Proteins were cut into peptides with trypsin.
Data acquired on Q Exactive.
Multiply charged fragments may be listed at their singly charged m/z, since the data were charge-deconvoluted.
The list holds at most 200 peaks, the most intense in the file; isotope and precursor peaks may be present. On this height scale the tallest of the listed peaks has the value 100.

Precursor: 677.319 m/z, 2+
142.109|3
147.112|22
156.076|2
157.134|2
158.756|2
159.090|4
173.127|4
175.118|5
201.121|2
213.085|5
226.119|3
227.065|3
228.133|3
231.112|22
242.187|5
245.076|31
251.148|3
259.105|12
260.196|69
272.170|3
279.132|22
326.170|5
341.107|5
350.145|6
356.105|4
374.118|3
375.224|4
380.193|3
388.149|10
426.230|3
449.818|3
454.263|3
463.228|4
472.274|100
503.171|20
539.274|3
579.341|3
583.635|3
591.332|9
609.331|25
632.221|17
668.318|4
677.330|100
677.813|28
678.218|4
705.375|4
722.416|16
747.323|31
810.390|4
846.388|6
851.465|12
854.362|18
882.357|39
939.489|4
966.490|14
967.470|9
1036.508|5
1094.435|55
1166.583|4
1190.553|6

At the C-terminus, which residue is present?
Lysine, symbol K.

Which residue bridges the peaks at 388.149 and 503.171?
The difference is 115.022, which corresponds to aspartate (D), residue mass 115.027.

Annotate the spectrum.
472.274 y4
260.196 y2
1094.435 b9
882.357 b7
245.076 ED internal
609.331 y5
147.112 y1
231.112 a2
503.171 b4
854.362 a7
632.221 b5
722.416 y6
966.490 y8
851.465 y7
259.105 b2
388.149 b3
350.145 HPD internal
326.170 PDL internal
242.187 y2-H2O
213.085 PD internal
356.105 EDE-H2O internal
668.318 parent-H2O++
375.224 y3
463.228 LHPD internal
251.148 LH internal
380.193 ELH internal
227.065 ED-H2O internal
426.230 y7++
374.118 EDE internal
454.263 y4-H2O

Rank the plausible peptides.
(pyro)-QFEDELHPDLK
Estimated probability: 0.99

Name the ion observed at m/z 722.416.
The peak at m/z 722.416 belongs to y6, i.e. the last 6 residues (LHPDLK), charge 1+.

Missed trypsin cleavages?
No, none.